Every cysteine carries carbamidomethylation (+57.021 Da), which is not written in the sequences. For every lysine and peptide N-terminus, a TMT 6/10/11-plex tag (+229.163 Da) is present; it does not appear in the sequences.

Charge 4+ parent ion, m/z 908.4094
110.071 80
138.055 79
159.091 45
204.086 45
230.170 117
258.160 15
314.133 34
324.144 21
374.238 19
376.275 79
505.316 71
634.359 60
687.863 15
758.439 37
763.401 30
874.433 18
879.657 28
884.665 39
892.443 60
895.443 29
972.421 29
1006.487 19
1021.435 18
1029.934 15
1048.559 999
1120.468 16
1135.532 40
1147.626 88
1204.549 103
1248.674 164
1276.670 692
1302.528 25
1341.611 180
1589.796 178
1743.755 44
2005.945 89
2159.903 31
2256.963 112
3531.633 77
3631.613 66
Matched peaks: b7 = 1048.559; b9 = 1276.670; y9-H3PO4 = 1341.611; b12 = 1589.796; a9 = 1248.674; whole tag = 230.170; y17-H3PO4 = 2256.963; y8-H3PO4 = 1204.549; b16 = 2005.945; b8 = 1147.626; H immonium = 110.071; y1 = 376.275; y2 = 505.316; y3 = 634.359; y5 = 892.443; W immonium = 159.091; y12-H3PO4 = 1743.755; y7 = 1135.532; b4-NH3 = 758.439; int. PTD = 314.133; y16-H3PO4 = 2159.903; y4 = 763.401; y14-H3PO4++ = 972.421; b14++ = 895.443; y8 = 1302.528; int. WH = 324.144; y6 = 1006.487; y5-H2O = 874.433; b2++ = 258.160; y15-H3PO4++ = 1029.934
Top hit: REFITGDVEPTDAESEWHS[Phospho]ENEEEEK
How sure: very strong, 99%
Chemical formula: C146[13C]8H231N36[15N]2O61P
Precursor mass error: -0.1 ppm
Bond coverage: 15 of 25
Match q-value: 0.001
Protein: Nucleosome assembly protein 1-like 4 (NAP1L4, Q99733)
Species: Homo sapiens
Neutral mass: 3629.608 Da
Order taken from the database: R1-E2, F3-D7, P10-D12, A13-E14, S15-E16, W17-H18

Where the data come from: Organism: Homo sapiens. Conditions of this sample: strain: hiPSC-derived retinal pigment epithelium (from IMR-90 fibroblast iPSCs); material: cells. The digest was prepared with trypsin. Data were collected on Q Exactive. Peaks come from MaxQuant's processed lists, in which most multiply charged fragments are given as 1+.